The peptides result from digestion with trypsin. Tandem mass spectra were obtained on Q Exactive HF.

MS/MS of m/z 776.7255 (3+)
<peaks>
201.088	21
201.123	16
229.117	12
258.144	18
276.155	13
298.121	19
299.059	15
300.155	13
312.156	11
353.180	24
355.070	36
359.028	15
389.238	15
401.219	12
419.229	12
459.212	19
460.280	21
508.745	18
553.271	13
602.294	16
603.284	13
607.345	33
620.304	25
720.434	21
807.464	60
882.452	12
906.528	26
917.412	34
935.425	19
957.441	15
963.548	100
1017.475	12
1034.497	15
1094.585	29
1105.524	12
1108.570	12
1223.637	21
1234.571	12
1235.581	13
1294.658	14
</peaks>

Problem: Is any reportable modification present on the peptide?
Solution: Negative.

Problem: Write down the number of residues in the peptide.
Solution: Length: 21 residues.

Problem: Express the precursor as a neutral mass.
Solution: Applying (m/z − 1.00728) × 3 yields 2327.155 Da.

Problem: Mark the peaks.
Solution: 963.55 is y9, 807.46 is y7, 917.41 is b8-18, 607.35 is y5, 1094.59 is y10, 906.53 is y8, 620.30 is b5, 353.18 is b3-17, 201.09 is internal-AE, 720.43 is y6, 460.28 is y4, 1223.64 is y11, 935.43 is b8, 258.14 is y2-18, 201.12 is internal-SI, 602.29 is b5-18, 1034.50 is b9, 389.24 is y3, 1294.66 is y12, 603.28 is b5-17, 300.16 is internal-VAE, 276.16 is y2, 1235.58 is b11 13C, 1105.52 is b10, 419.23 is internal-SIFA, 1017.48 is b9-17, 1234.57 is b11

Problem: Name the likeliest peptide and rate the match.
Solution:
1. QLQYSPMSVAEMGVSIFAIEK, 99%

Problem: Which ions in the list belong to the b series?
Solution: b5, b8, b9, b10 and b11.

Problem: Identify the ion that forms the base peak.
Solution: The ion y9 accounts for m/z 963.548: the last 9 residues (GVSIFAIEK), charge 1+.

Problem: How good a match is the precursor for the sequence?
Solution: The computed m/z is 776.7253; the error is therefore +0.2 ppm.

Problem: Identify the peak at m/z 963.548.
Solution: That peak, m/z 963.548, is y9: the last 9 residues (GVSIFAIEK), charge 1+.